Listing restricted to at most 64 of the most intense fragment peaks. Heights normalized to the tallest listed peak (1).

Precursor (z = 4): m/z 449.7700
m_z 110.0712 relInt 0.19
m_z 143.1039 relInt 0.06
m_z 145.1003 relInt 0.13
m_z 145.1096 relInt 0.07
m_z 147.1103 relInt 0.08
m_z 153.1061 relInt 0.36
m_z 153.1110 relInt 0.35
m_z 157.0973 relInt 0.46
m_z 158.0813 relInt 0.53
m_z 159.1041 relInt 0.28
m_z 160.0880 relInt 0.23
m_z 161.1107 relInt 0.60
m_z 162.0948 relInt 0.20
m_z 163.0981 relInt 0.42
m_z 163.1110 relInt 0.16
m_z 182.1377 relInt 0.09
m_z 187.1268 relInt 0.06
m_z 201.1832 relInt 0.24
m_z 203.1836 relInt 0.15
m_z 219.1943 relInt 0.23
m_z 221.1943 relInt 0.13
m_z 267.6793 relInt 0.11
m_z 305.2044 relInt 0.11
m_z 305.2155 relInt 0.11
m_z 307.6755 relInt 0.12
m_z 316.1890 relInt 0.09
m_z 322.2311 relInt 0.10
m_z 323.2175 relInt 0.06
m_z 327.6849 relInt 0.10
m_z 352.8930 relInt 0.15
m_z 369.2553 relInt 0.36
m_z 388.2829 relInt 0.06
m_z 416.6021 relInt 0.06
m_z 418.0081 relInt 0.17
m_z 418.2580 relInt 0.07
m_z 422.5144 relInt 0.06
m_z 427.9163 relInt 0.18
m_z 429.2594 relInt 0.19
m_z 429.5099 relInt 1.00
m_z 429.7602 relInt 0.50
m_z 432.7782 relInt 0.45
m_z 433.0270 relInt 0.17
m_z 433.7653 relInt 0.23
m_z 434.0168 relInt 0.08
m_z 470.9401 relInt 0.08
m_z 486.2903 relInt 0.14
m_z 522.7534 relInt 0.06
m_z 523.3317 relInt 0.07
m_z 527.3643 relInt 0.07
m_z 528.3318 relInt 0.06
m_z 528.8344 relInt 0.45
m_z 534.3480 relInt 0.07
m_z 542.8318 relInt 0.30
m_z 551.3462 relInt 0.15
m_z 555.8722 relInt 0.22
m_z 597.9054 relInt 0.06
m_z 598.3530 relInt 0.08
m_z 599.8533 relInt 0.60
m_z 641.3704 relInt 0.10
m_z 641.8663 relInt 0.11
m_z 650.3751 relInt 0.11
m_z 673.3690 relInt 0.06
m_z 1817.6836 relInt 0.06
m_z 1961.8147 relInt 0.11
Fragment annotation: none
Best hit: no confident match
Measured neutral mass: 1795.051 Da

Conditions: The sample derives from Phaeodactylum tricornutum. Experimental condition: material: cells; fraction: fraction 1. The peptides were measured on LTQ Orbitrap Velos.